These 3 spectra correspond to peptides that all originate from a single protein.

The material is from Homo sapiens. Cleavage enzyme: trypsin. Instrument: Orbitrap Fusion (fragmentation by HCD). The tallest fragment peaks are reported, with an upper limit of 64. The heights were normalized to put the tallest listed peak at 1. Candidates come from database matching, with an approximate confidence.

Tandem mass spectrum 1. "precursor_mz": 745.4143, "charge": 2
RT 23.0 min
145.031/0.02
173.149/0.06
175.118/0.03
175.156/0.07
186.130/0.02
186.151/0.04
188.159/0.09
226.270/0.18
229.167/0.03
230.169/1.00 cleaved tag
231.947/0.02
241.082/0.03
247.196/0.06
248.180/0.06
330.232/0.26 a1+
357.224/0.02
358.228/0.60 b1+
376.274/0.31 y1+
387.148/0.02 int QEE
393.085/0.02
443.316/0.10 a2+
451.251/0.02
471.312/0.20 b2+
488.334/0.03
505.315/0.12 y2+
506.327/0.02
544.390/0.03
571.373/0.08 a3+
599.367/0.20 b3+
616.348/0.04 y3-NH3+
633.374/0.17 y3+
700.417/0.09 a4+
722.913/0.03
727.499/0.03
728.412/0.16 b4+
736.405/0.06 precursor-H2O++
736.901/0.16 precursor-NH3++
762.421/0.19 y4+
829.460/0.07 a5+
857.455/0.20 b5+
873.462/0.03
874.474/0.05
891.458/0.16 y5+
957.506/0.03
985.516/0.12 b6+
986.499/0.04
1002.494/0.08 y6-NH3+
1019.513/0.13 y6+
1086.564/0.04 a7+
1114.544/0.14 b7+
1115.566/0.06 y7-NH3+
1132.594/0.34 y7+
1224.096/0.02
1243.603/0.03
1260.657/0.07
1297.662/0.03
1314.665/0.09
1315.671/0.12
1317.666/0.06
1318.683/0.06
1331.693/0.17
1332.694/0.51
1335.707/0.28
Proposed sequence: (tmt)-QLQEEQEK(tmt)
ID confidence: 99%

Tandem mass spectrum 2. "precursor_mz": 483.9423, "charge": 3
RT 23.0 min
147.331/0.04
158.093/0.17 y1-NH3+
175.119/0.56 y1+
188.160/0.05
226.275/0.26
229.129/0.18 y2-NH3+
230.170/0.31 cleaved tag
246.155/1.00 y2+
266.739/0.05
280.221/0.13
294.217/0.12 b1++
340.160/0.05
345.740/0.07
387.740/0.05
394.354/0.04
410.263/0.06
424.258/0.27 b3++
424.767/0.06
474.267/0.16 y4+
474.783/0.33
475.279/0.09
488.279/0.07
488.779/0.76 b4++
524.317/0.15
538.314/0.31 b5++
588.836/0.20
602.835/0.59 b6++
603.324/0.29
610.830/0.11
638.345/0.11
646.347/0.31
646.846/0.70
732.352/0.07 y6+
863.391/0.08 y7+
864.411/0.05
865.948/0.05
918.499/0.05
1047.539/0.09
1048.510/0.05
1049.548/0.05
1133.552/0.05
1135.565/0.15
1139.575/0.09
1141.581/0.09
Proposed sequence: (tmt)-K(tmt)MEEVEAR
ID confidence: 99%

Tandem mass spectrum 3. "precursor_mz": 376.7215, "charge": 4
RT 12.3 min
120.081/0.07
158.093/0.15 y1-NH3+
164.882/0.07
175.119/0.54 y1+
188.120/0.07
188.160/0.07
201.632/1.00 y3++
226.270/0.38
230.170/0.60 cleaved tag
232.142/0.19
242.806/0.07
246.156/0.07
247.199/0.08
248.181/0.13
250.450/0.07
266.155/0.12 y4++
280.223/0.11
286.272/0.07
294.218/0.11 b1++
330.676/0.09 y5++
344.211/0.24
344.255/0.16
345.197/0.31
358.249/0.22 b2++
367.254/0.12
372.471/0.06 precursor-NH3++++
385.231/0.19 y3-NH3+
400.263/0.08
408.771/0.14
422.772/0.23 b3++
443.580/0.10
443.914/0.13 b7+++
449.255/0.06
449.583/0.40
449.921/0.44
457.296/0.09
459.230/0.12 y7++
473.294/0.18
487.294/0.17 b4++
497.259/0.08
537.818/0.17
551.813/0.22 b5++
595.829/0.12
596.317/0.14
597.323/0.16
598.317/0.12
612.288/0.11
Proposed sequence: (tmt)-K(tmt)QEEEARR
ID confidence: 98%

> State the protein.
Inner centromere protein (INCENP, Q9NQS7).

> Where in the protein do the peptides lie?
KMEEVEAR (631-638), KQEEEARR (640-647), QLQEEQEK (771-778).

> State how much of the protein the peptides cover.
Coverage: 24 of 918 residues, 3%.